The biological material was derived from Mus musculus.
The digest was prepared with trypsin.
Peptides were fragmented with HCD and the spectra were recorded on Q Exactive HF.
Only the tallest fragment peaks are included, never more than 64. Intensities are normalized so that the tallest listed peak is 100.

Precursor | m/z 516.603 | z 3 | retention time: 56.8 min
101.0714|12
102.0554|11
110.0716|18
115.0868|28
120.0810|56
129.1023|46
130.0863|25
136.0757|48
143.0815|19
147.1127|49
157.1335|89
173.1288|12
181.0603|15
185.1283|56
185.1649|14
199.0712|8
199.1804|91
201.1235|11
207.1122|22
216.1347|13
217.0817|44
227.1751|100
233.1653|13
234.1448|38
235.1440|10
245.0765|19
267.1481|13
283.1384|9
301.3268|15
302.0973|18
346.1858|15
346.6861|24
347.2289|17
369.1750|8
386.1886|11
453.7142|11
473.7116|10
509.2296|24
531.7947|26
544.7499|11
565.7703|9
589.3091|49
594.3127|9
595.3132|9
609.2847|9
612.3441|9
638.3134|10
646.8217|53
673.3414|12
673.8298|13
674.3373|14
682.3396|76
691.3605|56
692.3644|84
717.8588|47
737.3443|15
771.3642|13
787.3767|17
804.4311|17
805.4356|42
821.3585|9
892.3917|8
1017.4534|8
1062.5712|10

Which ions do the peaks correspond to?
  101.0714 Imm-Q
  110.0716 Imm-H
  115.0868 int AA-28
  120.0810 Imm-F
  129.1023 y1-18
  130.0863 y1-17
  143.0815 int AA
  147.1127 y1
  157.1335 a2
  173.1288 int LS-28
  185.1283 b2
  201.1235 int LS
  216.1347 y2-18
  234.1448 y2
  302.0973 int AN[Deamidated]D
  347.2289 y3
  531.7947 y8(2+)
  589.3091 y9(2+)
  595.3132 y5-17
  612.3441 y5
  638.3134 y10-17(2+)
  646.8217 y10(2+)
  673.3414 y11-18(2+)
  673.8298 y11-17(2+)
  674.3373 y11-17(2+)+i
  682.3396 y11(2+)
  717.8588 y12(2+)

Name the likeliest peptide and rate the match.
#1 LAAN[Deamidated]DFFRHQLSK (prob. 0.99)

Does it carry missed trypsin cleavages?
No cut occurred after R8, so the count is 1.

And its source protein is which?
Mitochondrial glutamate carrier 1 (Slc25a22, Q9D6M3), residues 84 to 96.

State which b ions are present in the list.
b2.